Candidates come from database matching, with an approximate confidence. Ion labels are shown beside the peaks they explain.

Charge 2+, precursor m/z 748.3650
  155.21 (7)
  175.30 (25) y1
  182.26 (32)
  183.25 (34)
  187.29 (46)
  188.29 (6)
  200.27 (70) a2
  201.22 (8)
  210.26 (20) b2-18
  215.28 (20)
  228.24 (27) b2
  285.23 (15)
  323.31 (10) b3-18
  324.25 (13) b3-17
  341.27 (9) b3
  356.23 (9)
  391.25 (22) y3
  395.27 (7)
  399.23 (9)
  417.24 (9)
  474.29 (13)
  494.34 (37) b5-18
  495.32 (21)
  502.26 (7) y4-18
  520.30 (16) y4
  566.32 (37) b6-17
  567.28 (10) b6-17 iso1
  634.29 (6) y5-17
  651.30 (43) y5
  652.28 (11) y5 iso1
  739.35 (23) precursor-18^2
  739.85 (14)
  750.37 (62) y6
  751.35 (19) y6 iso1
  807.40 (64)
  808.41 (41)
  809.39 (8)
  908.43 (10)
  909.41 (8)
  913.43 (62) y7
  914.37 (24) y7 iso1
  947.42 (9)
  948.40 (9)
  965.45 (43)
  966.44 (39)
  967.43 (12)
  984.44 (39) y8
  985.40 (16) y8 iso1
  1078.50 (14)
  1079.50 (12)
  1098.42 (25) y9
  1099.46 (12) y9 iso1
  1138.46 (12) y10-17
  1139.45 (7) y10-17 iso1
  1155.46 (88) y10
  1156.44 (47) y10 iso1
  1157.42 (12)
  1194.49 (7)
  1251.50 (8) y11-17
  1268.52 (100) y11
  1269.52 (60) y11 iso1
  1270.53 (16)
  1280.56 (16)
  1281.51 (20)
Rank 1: QVLGNAYVMESER
Certainty: 99%
Mods: none | Monoisotopic mass: 1494.7137 Da | Mass error: +1.2 ppm | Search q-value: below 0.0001 | Protein: Phycobilisome linker polypeptide (Tery_4104, Q10XB2) | Protein positions: 41-53 | Order not shown by the fragments: Q1-V2, S11-E12

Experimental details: In terms of species, the sample is from Trichodesmium erythraeum IMS101. Experimental condition: strain: IMS101. Enzyme used for proteolysis: trypsin. The instrument was Orbitrap Fusion. Fragment m/z values are accurate only to about 0.5.